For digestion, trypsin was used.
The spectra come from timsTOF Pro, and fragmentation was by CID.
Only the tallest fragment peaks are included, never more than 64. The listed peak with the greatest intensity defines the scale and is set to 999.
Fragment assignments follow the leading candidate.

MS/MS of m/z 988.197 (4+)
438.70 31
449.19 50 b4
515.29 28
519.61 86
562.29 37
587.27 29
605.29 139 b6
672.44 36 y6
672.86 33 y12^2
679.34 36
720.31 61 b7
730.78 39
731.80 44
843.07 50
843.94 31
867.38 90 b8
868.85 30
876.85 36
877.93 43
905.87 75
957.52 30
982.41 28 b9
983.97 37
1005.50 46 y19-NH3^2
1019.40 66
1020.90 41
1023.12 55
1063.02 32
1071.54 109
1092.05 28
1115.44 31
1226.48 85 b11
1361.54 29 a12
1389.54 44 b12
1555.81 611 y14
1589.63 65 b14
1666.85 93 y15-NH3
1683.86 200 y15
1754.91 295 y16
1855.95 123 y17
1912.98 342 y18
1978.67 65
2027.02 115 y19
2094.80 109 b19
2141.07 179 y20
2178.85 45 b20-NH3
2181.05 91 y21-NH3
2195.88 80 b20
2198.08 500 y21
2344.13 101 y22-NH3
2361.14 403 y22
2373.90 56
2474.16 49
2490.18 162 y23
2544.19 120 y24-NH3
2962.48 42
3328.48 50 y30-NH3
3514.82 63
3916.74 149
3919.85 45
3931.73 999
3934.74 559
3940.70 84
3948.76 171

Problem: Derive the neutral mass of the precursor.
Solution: 3948.759 Da, found by subtracting 1.00728 from the m/z and multiplying the difference by 4.

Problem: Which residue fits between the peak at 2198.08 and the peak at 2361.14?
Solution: The residue matching the gap of 163.06 is tyrosine (Y), residue mass 163.06.

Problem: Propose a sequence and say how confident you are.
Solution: YGLDGVDFDDEYAEYGNNGTAQPNDSSFVHLVTALR [near certain, 99%]

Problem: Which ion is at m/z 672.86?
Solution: m/z 672.86 represents y12^2, namely the last 12 residues (DSSFVHLVTALR), charge 2+.